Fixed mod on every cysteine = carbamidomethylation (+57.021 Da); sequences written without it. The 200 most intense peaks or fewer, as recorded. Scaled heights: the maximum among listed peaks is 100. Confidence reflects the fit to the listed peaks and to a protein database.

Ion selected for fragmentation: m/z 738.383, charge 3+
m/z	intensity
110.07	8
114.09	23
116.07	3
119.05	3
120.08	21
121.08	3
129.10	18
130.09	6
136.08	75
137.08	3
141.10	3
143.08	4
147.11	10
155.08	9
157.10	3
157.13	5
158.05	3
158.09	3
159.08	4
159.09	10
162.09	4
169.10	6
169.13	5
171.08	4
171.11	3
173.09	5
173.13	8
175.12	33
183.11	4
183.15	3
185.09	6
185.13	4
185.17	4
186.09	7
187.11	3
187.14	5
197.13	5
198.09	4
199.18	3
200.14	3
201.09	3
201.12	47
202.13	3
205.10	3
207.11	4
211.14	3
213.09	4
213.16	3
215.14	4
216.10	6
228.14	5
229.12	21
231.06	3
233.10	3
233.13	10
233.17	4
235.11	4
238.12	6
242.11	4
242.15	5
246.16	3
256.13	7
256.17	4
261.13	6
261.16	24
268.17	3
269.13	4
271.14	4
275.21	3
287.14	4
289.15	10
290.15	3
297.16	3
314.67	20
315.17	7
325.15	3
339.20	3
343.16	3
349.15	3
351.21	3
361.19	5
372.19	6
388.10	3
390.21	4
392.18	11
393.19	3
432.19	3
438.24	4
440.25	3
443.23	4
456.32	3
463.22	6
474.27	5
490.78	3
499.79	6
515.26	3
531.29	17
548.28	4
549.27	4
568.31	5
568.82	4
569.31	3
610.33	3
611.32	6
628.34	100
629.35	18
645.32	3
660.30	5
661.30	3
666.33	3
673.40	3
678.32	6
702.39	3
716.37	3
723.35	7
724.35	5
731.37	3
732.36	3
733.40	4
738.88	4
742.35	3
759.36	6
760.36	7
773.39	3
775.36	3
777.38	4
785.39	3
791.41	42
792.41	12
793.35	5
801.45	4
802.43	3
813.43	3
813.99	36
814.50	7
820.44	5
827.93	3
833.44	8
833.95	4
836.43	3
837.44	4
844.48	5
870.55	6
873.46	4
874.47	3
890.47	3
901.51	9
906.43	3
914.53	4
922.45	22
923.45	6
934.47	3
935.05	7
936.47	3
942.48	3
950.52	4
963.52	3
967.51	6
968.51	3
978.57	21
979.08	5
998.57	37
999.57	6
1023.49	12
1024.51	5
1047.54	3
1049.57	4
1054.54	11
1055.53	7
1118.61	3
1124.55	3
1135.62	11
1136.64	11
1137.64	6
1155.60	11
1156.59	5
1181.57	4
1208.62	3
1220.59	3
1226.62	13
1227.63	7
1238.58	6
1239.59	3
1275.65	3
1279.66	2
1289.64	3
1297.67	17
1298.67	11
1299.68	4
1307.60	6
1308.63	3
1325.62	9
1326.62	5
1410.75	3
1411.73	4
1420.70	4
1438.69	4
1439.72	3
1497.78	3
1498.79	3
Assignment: [+42.0106]-VFTASPASIAATSFSEDTLKK
How sure: 0.70
Lower-ranked matches: anything else 0.30
Peak identities: a1+ = 114.09, Imm-F = 120.08, Imm-F M+1 = 121.08, y1-H2O+ = 129.10, y1-NH3+ = 130.09, y1+ = 147.11, a2+ = 261.16, b2-H2O+ = 271.14, y2+ = 275.21, b2+ = 289.15, b3-H2O+ = 372.19, b3+ = 390.21, b4-H2O+ = 443.23, b5+ = 548.28, b6+ = 645.32, b7+ = 716.37, b8-H2O+ = 785.39, y7-H2O+ = 802.43, y7+ = 820.44, y16++ = 833.44, y16++ M+1 = 833.95, y8+ = 967.51, y8+ M+1 = 968.51, y9+ = 1054.54, y10+ = 1155.60, y11-H2O+ = 1208.62, y11+ = 1226.62, y11+ M+1 = 1227.63, y12-H2O+ = 1279.66, y12+ = 1297.67, y12+ M+1 = 1298.67, y12+ M+2 = 1299.68, y13+ = 1410.75, y14+ = 1497.78, y14+ M+1 = 1498.79

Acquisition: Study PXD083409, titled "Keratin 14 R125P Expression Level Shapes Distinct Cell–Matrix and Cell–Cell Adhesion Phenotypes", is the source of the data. organism=Homo sapiens. Recorded for this sample: material: integrin adhesion complexes from keratinocytes; time: 72 h culture; extract: DTBP-crosslinked integrin adhesion complex isolation, in-gel trypsin digestion. Cleavage enzyme: trypsin. Instrument: Q Exactive HF.